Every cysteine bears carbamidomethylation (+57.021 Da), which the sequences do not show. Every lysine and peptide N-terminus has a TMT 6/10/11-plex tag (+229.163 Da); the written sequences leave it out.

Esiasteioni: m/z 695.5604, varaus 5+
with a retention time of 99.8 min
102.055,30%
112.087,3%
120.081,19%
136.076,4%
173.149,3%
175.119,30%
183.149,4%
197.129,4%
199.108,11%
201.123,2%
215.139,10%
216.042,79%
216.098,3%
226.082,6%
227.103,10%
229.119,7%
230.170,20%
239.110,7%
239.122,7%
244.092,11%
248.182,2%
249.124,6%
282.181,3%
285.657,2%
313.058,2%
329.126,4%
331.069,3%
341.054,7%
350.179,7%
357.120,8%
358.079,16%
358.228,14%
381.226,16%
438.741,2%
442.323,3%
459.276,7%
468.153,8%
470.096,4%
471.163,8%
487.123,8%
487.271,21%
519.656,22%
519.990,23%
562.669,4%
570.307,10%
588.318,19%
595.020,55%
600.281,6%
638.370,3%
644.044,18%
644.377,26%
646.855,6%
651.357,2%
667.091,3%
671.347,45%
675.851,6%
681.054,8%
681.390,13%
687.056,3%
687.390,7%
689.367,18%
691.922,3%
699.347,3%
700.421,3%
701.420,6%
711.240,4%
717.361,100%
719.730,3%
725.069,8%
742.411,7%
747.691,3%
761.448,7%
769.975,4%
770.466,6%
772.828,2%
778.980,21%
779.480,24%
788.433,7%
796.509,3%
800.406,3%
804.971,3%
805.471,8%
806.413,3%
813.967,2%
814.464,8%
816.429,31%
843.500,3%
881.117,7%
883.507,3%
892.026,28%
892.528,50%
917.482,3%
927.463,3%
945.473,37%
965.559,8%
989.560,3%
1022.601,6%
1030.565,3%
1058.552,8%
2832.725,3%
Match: QETEVELY[Phospho]NEFPEPIKLDKNDR - 99%
Calculated mass: 3472.7736 Da
Mass error: -2.3 ppm
Matched intensity: 78%
Precursor neutral mass: 3472.766 Da
Peak assignments: imm E at 102.055; imm R-NH3 at 112.087; imm F at 120.081; imm Y at 136.076; y1 at 175.119; int. PE-CO at 199.108; int. EV-CO at 201.123; imm Y(ph) at 216.042; int. NE-CO at 216.098; int. NE-H2O at 226.082; int. PE at 227.103; int. EV at 229.119; tag ion at 230.170; int. NE at 244.092; int. LY[Phospho]-CO at 329.126; int. LY[Phospho] at 357.120; int. Y[Phospho]N at 358.079; b1 at 358.228; y4²⁺ at 381.226; y5²⁺ at 438.741; a2 at 459.276; int. LY[Phospho]N at 471.163; int. Y[Phospho]NE at 487.123; b2 at 487.271; y9³⁺ at 519.656; y9³⁺+i at 519.990; y10³⁺ at 562.669; b3-H2O at 570.307; b3 at 588.318; y11³⁺ at 595.020; y12³⁺ at 644.044; y12³⁺+i at 644.377; y13³⁺ at 687.056; a4 at 689.367; b4-H2O at 699.347; int. LDKN at 700.421; b4 at 717.361; y14³⁺ at 725.069; y4 at 761.448; y9-H2O²⁺ at 769.975; y9-NH3²⁺ at 770.466; y9²⁺ at 778.980; y9²⁺+i at 779.480; a5 at 788.433; int. PIKLD at 796.509; b5 at 816.429; y10²⁺ at 843.500; y11-NH3²⁺ at 883.507; y11²⁺ at 892.026; y11²⁺+i at 892.528; a6 at 917.482; b6-H2O at 927.463; b6 at 945.473; y12²⁺ at 965.559; y6 at 989.560; a7 at 1030.565; b7 at 1058.552

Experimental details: Material from Homo sapiens was analysed. Recorded for this sample: material: epithelial cells; health: HER2-positive breast cancer; extract: phosphotyrosine immunoprecipitation and IMAC phosphopeptide enrichment. The peptides come from proteins digested with trypsin. For these measurements the instrument was Q Exactive and fragmentation was done by HCD.